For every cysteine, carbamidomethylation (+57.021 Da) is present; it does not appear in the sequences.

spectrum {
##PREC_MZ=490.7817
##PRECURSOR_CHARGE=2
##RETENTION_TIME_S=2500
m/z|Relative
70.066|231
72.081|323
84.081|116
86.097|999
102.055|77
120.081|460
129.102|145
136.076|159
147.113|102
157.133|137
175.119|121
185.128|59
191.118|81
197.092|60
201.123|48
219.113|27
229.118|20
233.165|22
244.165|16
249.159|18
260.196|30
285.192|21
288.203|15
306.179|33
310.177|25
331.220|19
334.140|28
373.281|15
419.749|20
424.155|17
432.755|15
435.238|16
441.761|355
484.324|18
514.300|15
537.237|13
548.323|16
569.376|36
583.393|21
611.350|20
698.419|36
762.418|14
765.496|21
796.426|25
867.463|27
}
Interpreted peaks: [(147.113, "y(1)"), (260.196, "y(2)"), (796.426, "y(6)"), (867.463, "y(7)"), (185.128, "b(2)"), (129.102, "y(1)-H2O"), (157.133, "a(2)"), (191.118, "internal-AF-CO"), (219.113, "internal-AF"), (537.237, "internal-FIM(ox)E"), (84.081, "imm. K-NH3"), (86.097, "imm. L/I"), (102.055, "imm. E"), (120.081, "imm. F")]
Sequence: LAFIM(ox)ELK
Probability: 0.35
Next best: LAYIMELK 0.20
More than one peptide fits the precursor and some of the fragments.

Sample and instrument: Cleavage enzyme: trypsin. Run on Q Exactive HF.